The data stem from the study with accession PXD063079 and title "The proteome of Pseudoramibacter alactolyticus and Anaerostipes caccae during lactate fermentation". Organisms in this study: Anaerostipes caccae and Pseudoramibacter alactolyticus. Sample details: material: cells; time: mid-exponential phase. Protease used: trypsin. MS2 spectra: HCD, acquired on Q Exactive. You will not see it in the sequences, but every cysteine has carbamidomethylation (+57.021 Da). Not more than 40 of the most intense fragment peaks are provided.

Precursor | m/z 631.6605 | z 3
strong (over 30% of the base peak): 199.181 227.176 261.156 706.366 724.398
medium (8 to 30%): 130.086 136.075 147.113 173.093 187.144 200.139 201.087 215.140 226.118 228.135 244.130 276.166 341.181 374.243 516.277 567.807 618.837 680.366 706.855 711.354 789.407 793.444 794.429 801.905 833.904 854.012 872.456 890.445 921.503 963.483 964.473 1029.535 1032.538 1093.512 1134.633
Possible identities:
#1 ILGSTGGTIEDM(ox)KEAINK 90%
PTMs: oxidation on M12
Formula: C79H137N21O30S
Theoretical neutral mass: 1891.9561 Da
Bonds covered: 8 of 17
Taxon: Anaerostipes caccae
Neutral mass: 1891.960 Da
Fragment assignments: y1-NH3 (130.09), y1 (147.11), internal EA-CO (173.09), internal TI-CO (187.14), a2 (199.18), internal IN-CO (200.14), internal EA (201.09), internal TI (215.14), b2 (227.18), internal IN (228.14), y2-NH3 (244.13), y2 (261.16), y3 (374.24), y13++ (711.35), y16-CH4SO++ (801.91), y16++ (833.90), y17++ (890.45), y8 (964.47), y9 (1093.51)